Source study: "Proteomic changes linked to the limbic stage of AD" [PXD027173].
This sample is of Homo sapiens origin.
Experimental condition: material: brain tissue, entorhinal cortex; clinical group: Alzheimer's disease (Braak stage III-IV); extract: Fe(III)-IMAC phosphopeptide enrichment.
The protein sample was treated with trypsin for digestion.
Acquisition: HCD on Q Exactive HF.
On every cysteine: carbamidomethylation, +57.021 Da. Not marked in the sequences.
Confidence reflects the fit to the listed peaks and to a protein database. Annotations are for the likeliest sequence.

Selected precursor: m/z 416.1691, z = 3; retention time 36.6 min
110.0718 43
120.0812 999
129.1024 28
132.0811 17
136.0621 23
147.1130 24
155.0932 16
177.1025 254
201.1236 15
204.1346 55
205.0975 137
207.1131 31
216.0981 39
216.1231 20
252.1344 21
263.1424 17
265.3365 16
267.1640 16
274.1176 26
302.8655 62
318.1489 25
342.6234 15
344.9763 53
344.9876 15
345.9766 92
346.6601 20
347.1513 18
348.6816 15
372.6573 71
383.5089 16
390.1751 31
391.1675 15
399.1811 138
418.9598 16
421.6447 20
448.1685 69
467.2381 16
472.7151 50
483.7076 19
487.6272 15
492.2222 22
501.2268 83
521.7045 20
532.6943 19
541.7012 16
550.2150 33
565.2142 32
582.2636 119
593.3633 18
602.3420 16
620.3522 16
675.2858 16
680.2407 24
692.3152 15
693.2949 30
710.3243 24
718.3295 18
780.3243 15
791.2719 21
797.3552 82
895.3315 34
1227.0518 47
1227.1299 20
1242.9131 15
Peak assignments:
110.0718	imm. H
120.0812	imm. F
129.1024	y1-H2O
147.1130	y1
177.1025	a2
204.1346	y2
205.0975	b2
216.0981	int SQ
383.5089	p-H3PO4^3
399.1811	y8-H3PO4^2
448.1685	y8^2
467.2381	y5-H3PO4
472.7151	y9-H3PO4^2
501.2268	y10-H3PO4^2
521.7045	y9^2
541.7012	y10-NH3^2
550.2150	y10^2
565.2142	y5
582.2636	y6-H3PO4
680.2407	y6
710.3243	y7-H3PO4
791.2719	y7-NH3
797.3552	y8-H3PO4
895.3315	y8
Possible peptides:
1. FGFSQDS[+79.9663]GHGK [confident, 99%]
Modified residues: phosphorylation on S7
Chemical formula: C51H72N15O20P
Theoretical neutral mass: 1245.4816 Da
Intensity explained: 70%
Neutral mass: 1245.485 Da